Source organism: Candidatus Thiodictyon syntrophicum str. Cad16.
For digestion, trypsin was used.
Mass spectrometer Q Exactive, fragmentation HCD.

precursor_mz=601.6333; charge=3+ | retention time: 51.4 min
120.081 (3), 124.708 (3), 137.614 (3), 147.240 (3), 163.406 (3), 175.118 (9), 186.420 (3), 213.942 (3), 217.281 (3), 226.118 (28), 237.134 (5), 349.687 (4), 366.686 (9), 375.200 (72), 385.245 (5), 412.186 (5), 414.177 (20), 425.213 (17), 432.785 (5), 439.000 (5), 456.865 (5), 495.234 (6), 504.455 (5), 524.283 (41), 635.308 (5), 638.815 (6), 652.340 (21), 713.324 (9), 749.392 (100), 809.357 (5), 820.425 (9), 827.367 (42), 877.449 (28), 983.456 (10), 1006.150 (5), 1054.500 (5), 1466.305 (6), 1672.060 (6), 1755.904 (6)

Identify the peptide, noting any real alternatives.
EFHVEANVGAPQVSYR
Estimated confidence: 99%

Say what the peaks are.
749.392: y6
375.200: y6^2+
827.367: b7
524.283: y4
226.118: int PQ
877.449: y8
652.340: y5
414.177: b3
425.213: y3
983.456: b9
366.686: y6-NH3^2+
820.425: y7
713.324: b6
175.118: y1
495.234: b4-H2O
1054.500: b10
635.308: y5-NH3
809.357: b7-H2O
237.134: int HV
120.081: Imm-F

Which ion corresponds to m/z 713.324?
Peak m/z 713.324 -> b6: the first 6 residues (EFHVEA), charge 1+.

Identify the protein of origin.
Elongation factor G (fusA, A0A2K8UDK0), residues 476 to 491.

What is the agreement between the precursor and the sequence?
Theoretical m/z = 601.6322, thus error = +1.8 ppm.

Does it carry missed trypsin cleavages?
Zero missed sites.